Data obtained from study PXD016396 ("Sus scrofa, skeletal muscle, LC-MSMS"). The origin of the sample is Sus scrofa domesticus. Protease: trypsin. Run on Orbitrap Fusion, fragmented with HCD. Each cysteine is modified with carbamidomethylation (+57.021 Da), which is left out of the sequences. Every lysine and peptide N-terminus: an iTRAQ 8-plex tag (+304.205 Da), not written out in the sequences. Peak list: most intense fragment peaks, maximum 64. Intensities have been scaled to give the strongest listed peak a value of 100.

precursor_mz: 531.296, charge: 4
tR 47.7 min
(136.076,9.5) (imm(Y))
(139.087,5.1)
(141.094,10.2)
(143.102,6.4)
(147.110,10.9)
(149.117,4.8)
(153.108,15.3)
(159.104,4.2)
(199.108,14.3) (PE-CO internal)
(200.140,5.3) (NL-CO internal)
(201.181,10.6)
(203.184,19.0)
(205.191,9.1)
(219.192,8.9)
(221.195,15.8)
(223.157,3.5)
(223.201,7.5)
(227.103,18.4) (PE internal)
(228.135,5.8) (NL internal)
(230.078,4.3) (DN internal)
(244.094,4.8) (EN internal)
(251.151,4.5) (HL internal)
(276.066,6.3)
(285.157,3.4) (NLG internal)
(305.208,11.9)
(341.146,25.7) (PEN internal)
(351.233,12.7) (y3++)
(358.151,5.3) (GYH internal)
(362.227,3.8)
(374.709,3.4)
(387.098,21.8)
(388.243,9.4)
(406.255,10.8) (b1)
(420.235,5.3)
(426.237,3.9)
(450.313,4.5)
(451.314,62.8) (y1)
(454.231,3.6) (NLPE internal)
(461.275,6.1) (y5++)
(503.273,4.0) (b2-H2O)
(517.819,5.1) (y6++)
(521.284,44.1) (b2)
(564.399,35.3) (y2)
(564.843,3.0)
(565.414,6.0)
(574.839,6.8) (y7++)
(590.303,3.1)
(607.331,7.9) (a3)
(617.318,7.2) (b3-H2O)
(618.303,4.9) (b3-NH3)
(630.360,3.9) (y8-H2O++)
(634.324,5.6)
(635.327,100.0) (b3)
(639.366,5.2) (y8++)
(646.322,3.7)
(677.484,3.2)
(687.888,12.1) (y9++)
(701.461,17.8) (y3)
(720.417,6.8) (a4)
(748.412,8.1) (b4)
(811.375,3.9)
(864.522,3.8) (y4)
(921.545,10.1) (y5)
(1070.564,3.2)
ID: TDNLPENLGYHLK (very high, 99%)
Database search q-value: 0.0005
Stretches of unproven order: none